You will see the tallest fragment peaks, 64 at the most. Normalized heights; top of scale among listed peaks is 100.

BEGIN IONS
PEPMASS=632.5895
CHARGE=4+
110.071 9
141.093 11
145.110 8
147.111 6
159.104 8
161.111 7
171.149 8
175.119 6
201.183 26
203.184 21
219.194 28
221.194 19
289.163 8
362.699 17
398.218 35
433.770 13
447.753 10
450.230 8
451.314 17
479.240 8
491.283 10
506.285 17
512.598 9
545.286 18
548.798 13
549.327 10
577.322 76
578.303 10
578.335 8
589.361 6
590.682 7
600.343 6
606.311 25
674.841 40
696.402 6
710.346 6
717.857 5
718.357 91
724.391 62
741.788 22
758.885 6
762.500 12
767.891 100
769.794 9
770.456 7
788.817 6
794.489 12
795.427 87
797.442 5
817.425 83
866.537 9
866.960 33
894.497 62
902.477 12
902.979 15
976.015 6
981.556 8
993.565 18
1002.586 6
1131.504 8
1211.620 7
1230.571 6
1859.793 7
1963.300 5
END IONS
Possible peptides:
1. [iTRAQ8plex]-GSGAFAVVVSHDDDK[iTRAQ8plex]GTTR | 99%
Modified residues: an iTRAQ 8-plex tag on the N-terminus and an iTRAQ 8-plex tag on K15 | Precursor error: +0.0 ppm | Share of listed intensity explained: 70% | Bond coverage: 13 of 18 | Precursor neutral mass: 2526.329 Da | Residues whose order the peaks leave open: G1-G3, K15-T18
Peak annotations: y1 (175.119) | y5 (866.537) | y5^2+ (433.770) | y6 (981.556) | y6^2+ (491.283) | y7^2+ (548.798) | y8 (1211.620) | y8^2+ (606.311) | y9^2+ (674.841) | y9^3+ (450.230) | y10^2+ (718.357) | y10^3+ (479.240) | y11^2+ (767.891) | y12^2+ (817.425) | y12^3+ (545.286) | y13^2+ (866.960) | y13^3+ (578.303) | y14^2+ (902.477) | y15^2+ (976.015) | b3 (506.285) | b4 (577.322) | b5 (724.391) | b6 (795.427) | b7 (894.497) | b8 (993.565) | y11-H2O^2+ (758.885) | a4 (549.327) | a5 (696.402) | imm H (110.071) | b4 iso1 (578.335) | y14^2+ iso1 (902.979)

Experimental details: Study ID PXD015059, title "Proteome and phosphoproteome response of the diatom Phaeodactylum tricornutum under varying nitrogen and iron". The sample analysed here came from Phaeodactylum tricornutum. Recorded for this sample: material: cells; fraction: fraction 1. MS instrument: LTQ Orbitrap Velos.